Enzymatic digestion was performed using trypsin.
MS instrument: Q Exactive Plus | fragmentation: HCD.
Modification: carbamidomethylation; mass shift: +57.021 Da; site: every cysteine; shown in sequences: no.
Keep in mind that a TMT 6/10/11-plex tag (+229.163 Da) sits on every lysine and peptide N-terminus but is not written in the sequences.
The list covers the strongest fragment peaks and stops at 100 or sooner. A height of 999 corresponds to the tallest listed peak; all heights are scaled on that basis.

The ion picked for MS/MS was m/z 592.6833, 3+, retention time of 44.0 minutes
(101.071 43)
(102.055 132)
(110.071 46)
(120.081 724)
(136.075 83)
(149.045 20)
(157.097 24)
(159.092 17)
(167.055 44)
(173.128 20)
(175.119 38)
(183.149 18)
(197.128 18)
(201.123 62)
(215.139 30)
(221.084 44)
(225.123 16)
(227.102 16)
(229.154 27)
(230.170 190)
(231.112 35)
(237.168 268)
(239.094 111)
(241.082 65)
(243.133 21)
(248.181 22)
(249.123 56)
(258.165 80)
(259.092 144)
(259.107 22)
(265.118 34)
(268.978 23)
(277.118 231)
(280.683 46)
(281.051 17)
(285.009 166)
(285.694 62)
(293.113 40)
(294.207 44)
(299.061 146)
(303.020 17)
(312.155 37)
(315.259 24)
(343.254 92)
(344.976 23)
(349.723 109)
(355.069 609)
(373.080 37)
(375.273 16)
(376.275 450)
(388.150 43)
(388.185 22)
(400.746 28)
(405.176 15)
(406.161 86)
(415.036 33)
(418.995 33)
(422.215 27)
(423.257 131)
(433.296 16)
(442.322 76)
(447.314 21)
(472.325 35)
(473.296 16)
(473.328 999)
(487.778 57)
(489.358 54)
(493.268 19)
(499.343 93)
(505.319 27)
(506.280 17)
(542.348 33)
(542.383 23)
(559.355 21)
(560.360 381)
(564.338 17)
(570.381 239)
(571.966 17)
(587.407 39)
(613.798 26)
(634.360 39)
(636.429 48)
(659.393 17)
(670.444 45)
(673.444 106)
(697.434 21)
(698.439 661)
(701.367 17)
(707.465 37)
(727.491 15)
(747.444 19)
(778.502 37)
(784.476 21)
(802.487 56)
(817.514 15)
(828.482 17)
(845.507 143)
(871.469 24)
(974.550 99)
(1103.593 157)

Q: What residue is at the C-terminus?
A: Lysine, K.

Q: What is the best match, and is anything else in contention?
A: {"IVGAQFEELSPK": 0.99}

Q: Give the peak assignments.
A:
mz,ion
101.071,imm. Q
102.055,imm. E
120.081,imm. F
157.097,VG internal
173.128,LS-CO internal
201.123,LS internal
215.139,EL-CO internal
225.123,EL-H2O internal
230.170,cleaved tag
237.168,y_2^2+
241.082,EE-H2O internal
243.133,EL internal
249.123,FE-CO internal
259.092,EE internal
259.107,FE-H2O internal
277.118,FE internal
280.683,y_3^2+
315.259,a_1
343.254,b_1
376.275,y_1
388.150,FEE-H2O internal
405.176,QFE internal
406.161,FEE internal
442.322,b_2
473.328,y_2
499.343,b_3
542.348,y_3-H2O
542.383,a_4
560.360,y_3
570.381,b_4
670.444,a_5
673.444,y_4
698.439,b_5
784.476,y_5-H2O
802.487,y_5
817.514,a_6
828.482,b_6-NH3
845.507,b_6
974.550,b_7
1103.593,b_8

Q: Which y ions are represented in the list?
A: y1, y2, y3, y4 and y5.